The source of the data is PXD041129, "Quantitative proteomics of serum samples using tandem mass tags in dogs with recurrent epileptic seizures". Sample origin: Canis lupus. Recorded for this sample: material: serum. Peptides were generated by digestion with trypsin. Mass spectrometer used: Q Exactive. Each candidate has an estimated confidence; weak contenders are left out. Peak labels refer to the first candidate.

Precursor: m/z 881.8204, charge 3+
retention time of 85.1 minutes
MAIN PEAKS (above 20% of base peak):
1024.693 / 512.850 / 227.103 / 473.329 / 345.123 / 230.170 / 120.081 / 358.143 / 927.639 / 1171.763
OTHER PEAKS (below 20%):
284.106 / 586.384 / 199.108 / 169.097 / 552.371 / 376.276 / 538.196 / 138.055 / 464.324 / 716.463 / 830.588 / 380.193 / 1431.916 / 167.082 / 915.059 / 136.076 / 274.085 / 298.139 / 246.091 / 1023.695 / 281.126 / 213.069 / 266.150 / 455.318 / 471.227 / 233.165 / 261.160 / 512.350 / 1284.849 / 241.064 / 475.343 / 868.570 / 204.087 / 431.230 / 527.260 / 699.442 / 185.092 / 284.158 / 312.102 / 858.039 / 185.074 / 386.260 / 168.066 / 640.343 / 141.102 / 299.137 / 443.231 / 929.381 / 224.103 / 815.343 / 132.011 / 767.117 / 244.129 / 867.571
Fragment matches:
mz,ion
1024.693,y5
512.850,y5++
227.103,int. PE
473.329,y2
345.123,b3
230.170,whole tag
120.081,immonium F
358.143,int. PEM
927.639,y4
1171.763,y6
586.384,y6++
199.108,int. PE-CO
169.097,int. AP
552.371,int. PPK[+229.1629]
376.276,y1
464.324,y4++
716.463,y8++
830.588,y3
1431.916,y8
915.059,y13++
274.085,b2
298.139,int. APE
246.091,a2
455.318,y2-H2O
471.227,int. PEML
233.165,int. FI-CO
261.160,int. FI
1284.849,y7
431.230,int. PSVF
699.442,int. FPPK[+229.1629]
185.092,int. P[+15.9949]A
858.039,y11++
141.102,int. AP-CO
299.137,int. GGPS
929.381,b9
815.343,b7
767.117,y17+++
Suggested sequence: C[+57.0215]P[+15.9949]APEMLGGPSVFIFPPK[+229.1629]PK[+229.1629]
Confidence in the match: fair
Lower-ranked matches: C[+57.0215]PAPEM[+15.9949]LGGPSVFIFPPK[+229.1629]PK[+229.1629] - speculative